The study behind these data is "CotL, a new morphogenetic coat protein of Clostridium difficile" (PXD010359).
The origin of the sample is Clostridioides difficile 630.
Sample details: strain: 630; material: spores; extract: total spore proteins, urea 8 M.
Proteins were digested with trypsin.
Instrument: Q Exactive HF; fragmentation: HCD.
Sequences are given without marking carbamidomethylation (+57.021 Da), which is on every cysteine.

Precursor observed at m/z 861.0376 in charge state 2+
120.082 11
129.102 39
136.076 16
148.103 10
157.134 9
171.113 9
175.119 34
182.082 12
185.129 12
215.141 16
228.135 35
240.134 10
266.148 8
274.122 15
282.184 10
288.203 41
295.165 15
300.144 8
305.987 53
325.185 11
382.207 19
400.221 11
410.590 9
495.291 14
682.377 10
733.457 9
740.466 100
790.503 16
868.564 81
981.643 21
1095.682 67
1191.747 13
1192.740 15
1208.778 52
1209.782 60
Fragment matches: 157.134 is int(AI-CO) | 171.113 is int(IG) | 175.119 is y(1) | 185.129 is int(AI) | 228.135 is int(LN) | 288.203 is y(2) | 382.207 is b(5)-H2O | 400.221 is b(5) | 495.291 is b(6)-H2O | 733.457 is y(13)^2+ | 740.466 is y(6) | 868.564 is y(7) | 981.643 is y(8) | 1095.682 is y(9) | 1191.747 is b(12) | 1192.740 is b(12) iso1 | 1208.778 is y(10) | 1209.782 is y(10) iso1
Assignment: AAIGSILNIKPILEIR
Estimated probability: 0.99
Mods: none
Molecular formula: C79H141N21O21
Error: -0.3 ppm
Backbone bonds with an ion: 10 of 15
From protein: DegV family protein (CD630_05670, Q189B0)
Position in protein: 177-192
Protein's organism: Clostridioides difficile
Residues the ladder does not order: A1-I3, G4-S5, P11-I12, L13-E14